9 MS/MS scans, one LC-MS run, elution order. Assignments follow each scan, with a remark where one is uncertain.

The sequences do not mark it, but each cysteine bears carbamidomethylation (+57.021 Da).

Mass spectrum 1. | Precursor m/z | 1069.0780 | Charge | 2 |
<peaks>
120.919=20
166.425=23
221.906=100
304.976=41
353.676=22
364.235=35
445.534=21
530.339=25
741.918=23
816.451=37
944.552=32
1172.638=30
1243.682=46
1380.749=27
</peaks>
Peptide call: LLHTQYHAVEKPSSGLSIR with an M+1 precursor [0.90]
Explained intensity: 43%
Bond coverage: 6 of 18
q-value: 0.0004
Peaks accounted for:
y12: 1243.682
y8: 816.451
b3: 364.235
y9: 944.552
y11: 1172.638
y13: 1380.749

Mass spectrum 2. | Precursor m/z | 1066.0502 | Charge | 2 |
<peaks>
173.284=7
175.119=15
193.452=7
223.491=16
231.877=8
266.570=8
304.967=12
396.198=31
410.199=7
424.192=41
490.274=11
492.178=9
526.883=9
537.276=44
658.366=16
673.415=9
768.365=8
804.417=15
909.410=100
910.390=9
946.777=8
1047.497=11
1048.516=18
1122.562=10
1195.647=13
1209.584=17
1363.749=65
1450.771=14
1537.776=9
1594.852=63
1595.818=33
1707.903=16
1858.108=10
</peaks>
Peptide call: SAAGHLGSSPAGPVGINPAPFAR [0.90]
Explained intensity: 51%
Bond coverage: 8 of 22
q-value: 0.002
Peaks accounted for:
y14: 1363.749
y17: 1594.852
b6: 537.276
b5: 424.192
a5: 396.198
y18: 1707.903
y6: 658.366
y1: 175.119
y15: 1450.771
y12: 1195.647
y4: 490.274
b9: 768.365

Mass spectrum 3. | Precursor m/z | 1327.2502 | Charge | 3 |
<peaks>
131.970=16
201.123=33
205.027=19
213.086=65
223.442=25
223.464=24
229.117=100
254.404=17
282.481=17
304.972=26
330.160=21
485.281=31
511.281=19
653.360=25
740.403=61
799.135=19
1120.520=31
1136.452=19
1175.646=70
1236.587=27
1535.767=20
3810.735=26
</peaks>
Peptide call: VETPDVNLDQEEEIQMETDEGQGGVN(+0.98)GHADSPAPVNR with an M+2 precursor [0.40]; VETPDVN(+0.98)LDQEEEIQMETDEGQGGVNGHADSPAPVNR with an M+2 precursor [0.10]
Peaks accounted for for the leading candidate:
b2: 229.117
y7: 740.403
a2: 201.123
y4: 485.281
y6: 653.360
b3: 330.160

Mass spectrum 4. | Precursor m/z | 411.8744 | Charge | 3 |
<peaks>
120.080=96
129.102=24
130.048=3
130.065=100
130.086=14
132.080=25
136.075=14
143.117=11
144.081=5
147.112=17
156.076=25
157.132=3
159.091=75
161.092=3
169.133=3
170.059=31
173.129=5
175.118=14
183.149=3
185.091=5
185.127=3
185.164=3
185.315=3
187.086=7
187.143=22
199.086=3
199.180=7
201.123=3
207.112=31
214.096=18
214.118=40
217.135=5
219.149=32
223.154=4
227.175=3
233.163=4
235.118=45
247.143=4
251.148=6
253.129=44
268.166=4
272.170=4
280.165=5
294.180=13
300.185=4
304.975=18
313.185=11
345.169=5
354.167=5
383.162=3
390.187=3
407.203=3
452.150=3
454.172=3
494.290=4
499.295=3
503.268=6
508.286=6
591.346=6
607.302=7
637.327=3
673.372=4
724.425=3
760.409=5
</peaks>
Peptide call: WWTSGILHPH [0.85]
Explained intensity: 24%
Bond coverage: 6 of 9
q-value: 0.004
Peaks accounted for:
W immonium: 159.091
y2-H2O: 235.118
y2: 253.129
y1: 156.076
y4: 503.268
y7: 760.409
a2: 345.169
y6: 673.372
y3: 390.187

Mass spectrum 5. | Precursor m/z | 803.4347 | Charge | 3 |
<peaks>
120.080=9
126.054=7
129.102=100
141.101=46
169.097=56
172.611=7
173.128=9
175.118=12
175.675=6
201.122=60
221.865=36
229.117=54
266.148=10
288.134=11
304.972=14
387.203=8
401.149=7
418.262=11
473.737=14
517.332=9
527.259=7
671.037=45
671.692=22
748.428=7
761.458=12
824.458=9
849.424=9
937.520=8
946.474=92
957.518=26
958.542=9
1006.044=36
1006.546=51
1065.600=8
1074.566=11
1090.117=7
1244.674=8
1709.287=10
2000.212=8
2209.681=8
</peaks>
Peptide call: VEPAPPATSLSLGLKPGQTVMGTR with an M+1 precursor [0.90]
Explained intensity: 45%
Bond coverage: 8 of 23
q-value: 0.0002
Peaks accounted for:
y9: 946.474
a2: 201.122
b2: 229.117
y20++ 13C: 1006.546
y20++: 1006.044
y19++: 957.518
y9++: 473.737
y1: 175.118
int. VMG: 288.134
y10: 1074.566
int. PAP: 266.148
y8: 849.424
y12: 1244.674

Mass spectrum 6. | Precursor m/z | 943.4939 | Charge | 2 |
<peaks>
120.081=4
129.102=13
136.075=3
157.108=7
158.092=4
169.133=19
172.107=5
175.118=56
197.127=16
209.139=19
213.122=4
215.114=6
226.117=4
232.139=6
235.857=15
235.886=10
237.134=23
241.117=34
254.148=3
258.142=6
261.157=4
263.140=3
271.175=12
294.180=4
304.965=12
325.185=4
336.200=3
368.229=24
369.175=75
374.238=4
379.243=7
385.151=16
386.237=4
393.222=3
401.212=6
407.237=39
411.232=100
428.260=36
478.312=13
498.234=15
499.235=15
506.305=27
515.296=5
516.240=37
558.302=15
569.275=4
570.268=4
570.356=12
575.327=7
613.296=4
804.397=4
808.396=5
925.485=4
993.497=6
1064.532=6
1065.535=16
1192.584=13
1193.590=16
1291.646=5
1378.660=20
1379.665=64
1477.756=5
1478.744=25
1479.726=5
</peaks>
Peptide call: GLVHVWQAGSFSLTPER with an M+2 precursor [0.75]
Peaks accounted for:
y12 13C: 1379.665
y1: 175.118
b4: 407.237
b5: 506.305
y12: 1378.660
y11 13C: 1193.590
y10 13C: 1065.535
a5: 478.312
y11: 1192.584
y1-H2O: 157.108
a4: 379.243
y9: 993.497
y10: 1064.532
y3: 401.212
F immonium: 120.081
y1-NH3: 158.092

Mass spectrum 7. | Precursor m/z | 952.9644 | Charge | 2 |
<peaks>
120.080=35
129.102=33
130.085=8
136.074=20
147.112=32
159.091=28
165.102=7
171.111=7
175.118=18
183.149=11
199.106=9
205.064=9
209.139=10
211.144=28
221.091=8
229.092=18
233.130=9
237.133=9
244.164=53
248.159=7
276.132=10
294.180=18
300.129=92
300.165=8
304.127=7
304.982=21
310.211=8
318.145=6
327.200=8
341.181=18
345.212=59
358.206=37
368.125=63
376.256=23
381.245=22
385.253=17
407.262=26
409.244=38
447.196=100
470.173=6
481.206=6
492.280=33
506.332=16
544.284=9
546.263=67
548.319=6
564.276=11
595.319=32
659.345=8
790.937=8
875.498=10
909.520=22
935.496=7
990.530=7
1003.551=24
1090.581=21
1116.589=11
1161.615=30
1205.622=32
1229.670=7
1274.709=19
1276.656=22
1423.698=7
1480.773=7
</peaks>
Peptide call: YGM(+15.99)LFAGGTN(+0.98)GLNVFPTK with an M+1 precursor [0.90]
Explained intensity: 31%
Bond coverage: 11 of 17
Peaks accounted for:
b3: 368.125
y3: 345.212
F immonium: 120.080
y4: 492.280
y1-H2O: 129.102
y1: 147.112
y12: 1205.622
y13: 1276.656
Y immonium: 136.074
b5-CH4SO: 564.276
y8: 875.498
int. FAG: 276.132
y3-H2O: 327.200
b2: 221.091
y1-NH3: 130.085
y9: 990.530
b3-CH4SO: 304.127
y2: 248.159
y14: 1423.698
b4: 481.206
int. GM(+15.99)L: 318.145

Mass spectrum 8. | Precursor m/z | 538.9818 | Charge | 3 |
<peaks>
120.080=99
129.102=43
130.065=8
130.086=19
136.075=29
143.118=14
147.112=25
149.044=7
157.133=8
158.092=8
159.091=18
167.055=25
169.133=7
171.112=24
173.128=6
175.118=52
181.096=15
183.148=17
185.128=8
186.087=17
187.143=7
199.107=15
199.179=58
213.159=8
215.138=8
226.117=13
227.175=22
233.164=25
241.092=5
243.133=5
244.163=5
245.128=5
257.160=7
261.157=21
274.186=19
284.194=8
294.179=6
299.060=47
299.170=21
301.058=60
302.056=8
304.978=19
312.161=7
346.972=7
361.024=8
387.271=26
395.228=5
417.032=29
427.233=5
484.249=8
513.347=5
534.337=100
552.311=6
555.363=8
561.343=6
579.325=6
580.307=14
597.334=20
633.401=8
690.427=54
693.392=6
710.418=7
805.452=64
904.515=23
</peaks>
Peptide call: LIGQQGLVDGVFLVR with an M+1 precursor [0.99]
Explained intensity: 58%
Bond coverage: 11 of 14
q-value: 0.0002
Peaks accounted for:
y4: 534.337
F immonium: 120.080
y7: 805.452
a2: 199.179
y6: 690.427
y1: 175.118
y3: 387.271
int. FL-CO: 233.164
int. IG: 171.112
y8: 904.515
b2: 227.175
int. IGQ: 299.170
int. FL: 261.157
b6: 597.334
y2: 274.186
int. GQ: 186.087
b6-NH3: 580.307
int. IG-CO: 143.118
y1-NH3: 158.092
y5: 633.401
b3: 284.194
int. LV: 213.159
b7: 710.418
y2-NH3: 257.160
b6-H2O: 579.325
b7-NH3: 693.392
b4-NH3: 395.228

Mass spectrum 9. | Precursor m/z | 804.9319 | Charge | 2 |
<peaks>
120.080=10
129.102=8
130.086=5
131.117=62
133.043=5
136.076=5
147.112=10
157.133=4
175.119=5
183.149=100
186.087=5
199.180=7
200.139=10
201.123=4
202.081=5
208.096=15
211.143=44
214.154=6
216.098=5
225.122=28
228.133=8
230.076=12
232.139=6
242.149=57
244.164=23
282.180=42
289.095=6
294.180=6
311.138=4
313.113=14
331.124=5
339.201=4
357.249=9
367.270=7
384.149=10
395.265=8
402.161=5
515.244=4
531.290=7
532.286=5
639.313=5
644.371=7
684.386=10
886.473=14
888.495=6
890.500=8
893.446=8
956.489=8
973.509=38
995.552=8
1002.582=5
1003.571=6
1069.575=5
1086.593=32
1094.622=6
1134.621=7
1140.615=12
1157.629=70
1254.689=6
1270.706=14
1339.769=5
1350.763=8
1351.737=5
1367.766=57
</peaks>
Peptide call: NN(+0.98)TALVSQFYLLPK [0.50]; N(+0.98)NTALVSQFYLLPK [0.35]
The doubt is over which residue is modified.
Peaks accounted for for the leading candidate:
y2: 244.164
b3-H2O: 313.113
b2: 230.076
F immonium: 120.080
y1: 147.112
b4-H2O: 384.149
y3: 357.249
y8: 995.552
y1-H2O: 129.102
y9: 1094.622
a2: 202.081
b3: 331.124
b4: 402.161
y1-NH3: 130.086
Y immonium: 136.076
b5: 515.244

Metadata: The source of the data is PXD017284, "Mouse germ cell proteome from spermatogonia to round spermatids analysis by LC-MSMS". The biological source of the sample is Mus musculus. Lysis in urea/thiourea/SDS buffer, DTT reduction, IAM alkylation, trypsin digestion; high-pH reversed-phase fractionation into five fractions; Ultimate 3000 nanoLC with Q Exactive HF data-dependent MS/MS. The digesting enzyme was trypsin. Measured on Q Exactive HF (HCD).